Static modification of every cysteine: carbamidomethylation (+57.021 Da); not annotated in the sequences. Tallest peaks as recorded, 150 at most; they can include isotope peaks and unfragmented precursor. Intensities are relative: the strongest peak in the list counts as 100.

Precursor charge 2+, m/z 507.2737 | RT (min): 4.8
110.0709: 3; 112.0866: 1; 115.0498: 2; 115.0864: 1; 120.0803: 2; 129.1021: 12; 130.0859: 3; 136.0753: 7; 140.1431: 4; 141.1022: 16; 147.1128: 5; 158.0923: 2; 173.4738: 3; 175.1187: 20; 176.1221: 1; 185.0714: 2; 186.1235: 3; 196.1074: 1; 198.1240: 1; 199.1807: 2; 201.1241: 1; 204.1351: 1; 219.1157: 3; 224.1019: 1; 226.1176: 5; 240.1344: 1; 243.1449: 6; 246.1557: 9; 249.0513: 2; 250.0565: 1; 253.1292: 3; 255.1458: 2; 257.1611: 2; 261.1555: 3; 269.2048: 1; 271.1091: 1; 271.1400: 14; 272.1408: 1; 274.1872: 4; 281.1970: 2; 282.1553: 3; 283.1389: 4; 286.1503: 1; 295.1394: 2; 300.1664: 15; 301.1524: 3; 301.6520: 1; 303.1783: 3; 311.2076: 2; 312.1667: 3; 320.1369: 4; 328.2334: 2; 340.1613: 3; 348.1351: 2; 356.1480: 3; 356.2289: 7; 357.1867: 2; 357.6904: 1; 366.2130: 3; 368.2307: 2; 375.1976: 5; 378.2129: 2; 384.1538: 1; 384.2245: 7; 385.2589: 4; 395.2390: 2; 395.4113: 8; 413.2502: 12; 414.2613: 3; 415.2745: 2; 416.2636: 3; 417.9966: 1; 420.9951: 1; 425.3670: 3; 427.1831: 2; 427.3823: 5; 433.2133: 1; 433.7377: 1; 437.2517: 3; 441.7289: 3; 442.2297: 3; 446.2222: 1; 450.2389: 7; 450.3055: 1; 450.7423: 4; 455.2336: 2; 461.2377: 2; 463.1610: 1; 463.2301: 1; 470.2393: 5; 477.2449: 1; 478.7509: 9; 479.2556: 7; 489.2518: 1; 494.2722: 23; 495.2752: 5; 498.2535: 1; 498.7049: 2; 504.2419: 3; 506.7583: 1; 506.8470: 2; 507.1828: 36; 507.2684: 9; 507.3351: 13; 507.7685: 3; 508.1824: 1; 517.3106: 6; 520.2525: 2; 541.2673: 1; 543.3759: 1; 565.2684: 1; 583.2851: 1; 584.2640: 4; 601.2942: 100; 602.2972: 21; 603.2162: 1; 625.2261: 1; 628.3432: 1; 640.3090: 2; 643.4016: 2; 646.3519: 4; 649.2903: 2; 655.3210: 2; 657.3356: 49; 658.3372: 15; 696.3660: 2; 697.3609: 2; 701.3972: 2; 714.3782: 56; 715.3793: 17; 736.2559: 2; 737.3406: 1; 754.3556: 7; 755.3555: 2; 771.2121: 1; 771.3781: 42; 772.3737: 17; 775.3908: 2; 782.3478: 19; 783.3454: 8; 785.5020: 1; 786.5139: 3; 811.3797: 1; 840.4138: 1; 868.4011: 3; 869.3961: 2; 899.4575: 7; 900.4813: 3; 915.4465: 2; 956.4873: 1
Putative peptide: GK[GG]LPEEAR
Confidence in the match: 0.99
Modifications: a diglycine remnant of ubiquitin on K2; Molecular formula: C42H72N14O15; Mass error: +2.7 ppm; Explained intensity: 35%; Cleavages seen: 6 of 7; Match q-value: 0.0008; Measured neutral mass: 1012.533 Da
Ions assigned: Imm-R-NH3 at 112.0866 | y1-NH3 at 158.0923 | y1 at 175.1187 | y1 13C at 176.1221 | y2 at 246.1557 | b2-H2O at 282.1553 | b2-NH3 at 283.1389 | b2 at 300.1664 | y5 2+ at 301.1524 | y5 2+ 13C at 301.6520 | internal PEE at 356.1480 | y3-H2O at 357.1867 | y3 at 375.1976 | a3 at 385.2589 | b3-H2O at 395.2390 | b3 at 413.2502 | internal PEEA at 427.1831 | y4 at 504.2419 | prec 2+ at 507.2684 | prec 2+ 13C at 507.7685 | y5-H2O at 583.2851 | y5-NH3 at 584.2640 | y5 at 601.2942 | y5 13C at 602.2972 | y6-H2O at 696.3660 | y6 at 714.3782 | y6 13C at 715.3793

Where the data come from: The sample is from Mus musculus. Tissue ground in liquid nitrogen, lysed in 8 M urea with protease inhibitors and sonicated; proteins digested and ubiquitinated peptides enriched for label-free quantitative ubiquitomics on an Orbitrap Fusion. Sample conditions: material: liver tissue; health: tumour-adjacent tissue. Protein digestion was performed with trypsin. Spectra were acquired by HCD fragmentation; the instrument was Orbitrap Fusion.